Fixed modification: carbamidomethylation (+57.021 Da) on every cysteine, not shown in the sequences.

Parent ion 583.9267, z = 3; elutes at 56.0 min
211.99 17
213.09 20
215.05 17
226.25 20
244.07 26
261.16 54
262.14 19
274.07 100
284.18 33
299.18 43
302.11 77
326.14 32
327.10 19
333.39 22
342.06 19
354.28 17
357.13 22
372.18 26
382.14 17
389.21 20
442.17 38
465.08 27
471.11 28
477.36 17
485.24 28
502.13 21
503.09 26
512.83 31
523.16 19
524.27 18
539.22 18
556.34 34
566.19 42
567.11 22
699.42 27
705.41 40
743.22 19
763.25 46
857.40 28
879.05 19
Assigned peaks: 261.16 -> y2 | 389.21 -> y3 | 502.13 -> y4 | 763.25 -> y6 | 382.14 -> y6++ | 302.11 -> b2 | 465.08 -> b3 | 743.22 -> b5 | 244.07 -> y2-NH3 | 274.07 -> a2 | 372.18 -> y3-NH3 or b5++ | 485.24 -> b7-H2O++ or y4-NH3
Top hit: DWYYDMLNM[Oxidation]LQNK - 99%
Modifications: oxidation on M9 | Chemical formula: C78H112N18O24S2 | Calculated monoisotopic mass: 1748.7538 Da | Precursor error: +2.5 ppm | Matched intensity: 40% | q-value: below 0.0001 | Taxon: Bacillus subtilis | Precursor neutral mass: 1748.758 Da

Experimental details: Organism of origin: Bacillus subtilis subsp. subtilis NCIB 3610 = ATCC 6051 = DSM 10. The sample: strain: NCIB 3610; material: pellicle biofilm cells; time: 32 h. Digestion enzyme: trypsin. Fragmentation | HCD. Fragment tolerance: 0.5 m/z.